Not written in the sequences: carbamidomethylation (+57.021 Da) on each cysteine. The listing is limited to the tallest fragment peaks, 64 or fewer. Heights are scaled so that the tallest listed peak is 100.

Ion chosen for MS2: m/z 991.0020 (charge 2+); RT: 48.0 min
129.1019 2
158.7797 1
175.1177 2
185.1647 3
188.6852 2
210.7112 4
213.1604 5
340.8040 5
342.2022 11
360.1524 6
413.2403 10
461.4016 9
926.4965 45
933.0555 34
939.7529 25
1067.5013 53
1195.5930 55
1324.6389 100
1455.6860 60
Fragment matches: 175.12 (y1); 185.16 (a2); 213.16 (b2); 342.20 (b3); 413.24 (b4); 1067.50 (y9); 1195.59 (y10); 1324.64 (y11); 1455.69 (y12)
Best hit: IVEALMEKETLTGDEFR (confidence 99%)
Modified residues: none | Calculated monoisotopic mass: 1979.9874 Da | Error: +1.0 ppm | Explained intensity: 69% | Protein match: AAA+ ATPase domain-containing protein (CHLRE_17g720050v5, A8J6C7) | Protein's organism: Chlamydomonas reinhardtii | Measured neutral mass: 1979.989 Da

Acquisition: Taxon: Chlamydomonas reinhardtii. Sample details: material: cells, membrane-enriched pellet; treatment: UV-B; time: 16 h; medium: High Salt Medium. The sample was digested using trypsin. Analysis was carried out on Q Exactive HF.